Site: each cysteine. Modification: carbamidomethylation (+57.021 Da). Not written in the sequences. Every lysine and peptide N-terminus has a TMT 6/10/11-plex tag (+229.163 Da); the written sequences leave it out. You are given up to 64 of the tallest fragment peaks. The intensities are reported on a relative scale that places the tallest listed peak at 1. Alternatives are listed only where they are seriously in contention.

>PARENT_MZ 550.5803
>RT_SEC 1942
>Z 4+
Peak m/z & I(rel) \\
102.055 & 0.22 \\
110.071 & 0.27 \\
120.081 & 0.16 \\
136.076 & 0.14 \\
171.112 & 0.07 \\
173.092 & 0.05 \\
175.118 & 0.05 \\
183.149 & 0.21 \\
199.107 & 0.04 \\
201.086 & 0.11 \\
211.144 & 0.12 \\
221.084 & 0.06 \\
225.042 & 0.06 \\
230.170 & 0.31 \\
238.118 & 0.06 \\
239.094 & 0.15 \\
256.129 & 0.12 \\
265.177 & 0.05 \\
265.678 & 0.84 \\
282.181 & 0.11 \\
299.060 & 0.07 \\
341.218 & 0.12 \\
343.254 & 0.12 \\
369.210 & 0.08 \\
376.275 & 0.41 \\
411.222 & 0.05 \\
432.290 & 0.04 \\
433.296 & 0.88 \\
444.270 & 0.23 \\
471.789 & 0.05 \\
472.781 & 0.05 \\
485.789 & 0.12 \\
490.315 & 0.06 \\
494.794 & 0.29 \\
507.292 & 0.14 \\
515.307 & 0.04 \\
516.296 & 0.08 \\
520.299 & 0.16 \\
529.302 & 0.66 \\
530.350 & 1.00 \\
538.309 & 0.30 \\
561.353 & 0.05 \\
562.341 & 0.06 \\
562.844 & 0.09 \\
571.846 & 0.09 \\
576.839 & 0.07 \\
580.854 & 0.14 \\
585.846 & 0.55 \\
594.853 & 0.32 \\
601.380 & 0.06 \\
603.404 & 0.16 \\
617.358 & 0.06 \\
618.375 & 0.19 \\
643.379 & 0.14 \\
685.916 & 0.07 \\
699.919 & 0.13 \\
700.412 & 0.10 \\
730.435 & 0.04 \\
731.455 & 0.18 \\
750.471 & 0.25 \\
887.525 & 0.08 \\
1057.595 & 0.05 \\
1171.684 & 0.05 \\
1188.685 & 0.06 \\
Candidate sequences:
* LFIFHTSLPIAEAPGK | 99%
Modified residues: only the fixed ones
Molecular formula: C100[13C]8H169N21[15N]2O25
Error: +2.4 ppm
Intensity explained: 76%
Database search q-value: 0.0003
Source protein: SEC24 homolog C, COPII coat complex component (SEC24C, A0A3Q2UGR5)
Position in protein: 687-702
Species: Gallus gallus
Order taken from the database: none
Ion assignments: 530.350 y3+, 433.296 y2+, 265.678 y3++, 529.302 b7-H2O++, 585.846 b8-H2O++, 376.275 y1+, 594.853 b8++, 230.170 intact tag, 538.309 b7++, 494.794 b6++, 110.071 imm. H, 750.471 b4+, 444.270 b5++, 102.055 imm. E, 183.149 internal LP-CO, 120.081 imm. F, 603.404 b3+, 643.379 b9++, 699.919 b10++, 211.144 internal LP, 485.789 b6-H2O++, 343.254 b1+, 282.181 internal PIA, 201.086 internal AE, 562.844 y9++, 887.525 b5+, 490.315 b2+, 1188.685 b8+, 601.380 y4+, 173.092 internal AE-CO, 1057.595 b7-H2O+, 411.222 internal PIAE, 730.435 y5+

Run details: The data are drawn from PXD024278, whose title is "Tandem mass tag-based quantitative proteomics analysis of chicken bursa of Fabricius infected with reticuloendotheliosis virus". The material is from Gallus gallus. The protein sample was treated with trypsin for digestion. Instrument: Q Exactive Plus; fragmentation: HCD.